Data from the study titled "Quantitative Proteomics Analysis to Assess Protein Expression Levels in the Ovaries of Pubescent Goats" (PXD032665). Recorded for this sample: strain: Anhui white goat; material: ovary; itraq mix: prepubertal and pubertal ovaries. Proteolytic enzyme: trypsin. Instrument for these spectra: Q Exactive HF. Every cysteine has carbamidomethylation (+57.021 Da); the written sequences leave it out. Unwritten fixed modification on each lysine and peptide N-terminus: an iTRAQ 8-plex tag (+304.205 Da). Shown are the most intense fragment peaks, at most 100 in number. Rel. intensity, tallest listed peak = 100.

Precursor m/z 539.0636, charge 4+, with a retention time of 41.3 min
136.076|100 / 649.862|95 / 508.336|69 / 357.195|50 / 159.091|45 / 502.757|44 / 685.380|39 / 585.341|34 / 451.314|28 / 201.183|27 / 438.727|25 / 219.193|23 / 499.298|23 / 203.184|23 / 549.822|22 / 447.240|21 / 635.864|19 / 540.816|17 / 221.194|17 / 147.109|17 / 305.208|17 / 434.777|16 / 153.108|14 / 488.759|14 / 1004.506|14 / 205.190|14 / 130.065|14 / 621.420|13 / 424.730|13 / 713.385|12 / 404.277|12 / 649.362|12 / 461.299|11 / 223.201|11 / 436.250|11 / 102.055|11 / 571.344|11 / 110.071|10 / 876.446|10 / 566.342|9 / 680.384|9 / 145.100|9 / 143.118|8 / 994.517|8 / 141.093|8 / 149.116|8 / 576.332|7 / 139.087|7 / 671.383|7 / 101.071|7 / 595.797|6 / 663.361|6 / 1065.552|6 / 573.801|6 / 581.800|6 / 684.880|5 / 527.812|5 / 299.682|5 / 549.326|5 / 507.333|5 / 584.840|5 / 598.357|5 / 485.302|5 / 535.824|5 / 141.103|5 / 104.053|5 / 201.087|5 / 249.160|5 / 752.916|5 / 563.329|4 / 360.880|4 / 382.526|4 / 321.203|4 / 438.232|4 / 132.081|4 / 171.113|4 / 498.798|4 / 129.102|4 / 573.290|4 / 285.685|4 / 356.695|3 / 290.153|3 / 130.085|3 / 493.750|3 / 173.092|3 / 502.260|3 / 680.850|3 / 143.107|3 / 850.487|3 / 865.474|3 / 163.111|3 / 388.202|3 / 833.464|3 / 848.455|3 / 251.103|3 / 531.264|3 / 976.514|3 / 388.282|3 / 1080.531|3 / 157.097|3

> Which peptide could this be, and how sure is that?
MKETAEAYLGK (confidence 99%)

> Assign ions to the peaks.
136.076 (immonium Y); 649.862 (b6++); 508.336 (y2); 685.380 (b7++); 585.341 (b5++); 451.314 (y1); 499.298 (b3++); 549.822 (b4++); 540.816 (b4-H2O++); 305.208 (whole tag); 434.777 (b2++); 621.420 (y3); 436.250 (b1); 102.055 (immonium E); 576.332 (b5-H2O++); 104.053 (immonium M); 850.487 (y10-H2O++)
Likely co-fragmented peptide: VGHDYQWIGLNDK (4+), giving 461.299 (b2); 566.342 (y2); 598.357 (b3); 680.384 (y3); 713.385 (b4); 876.446 (b5); 1004.506 (b6)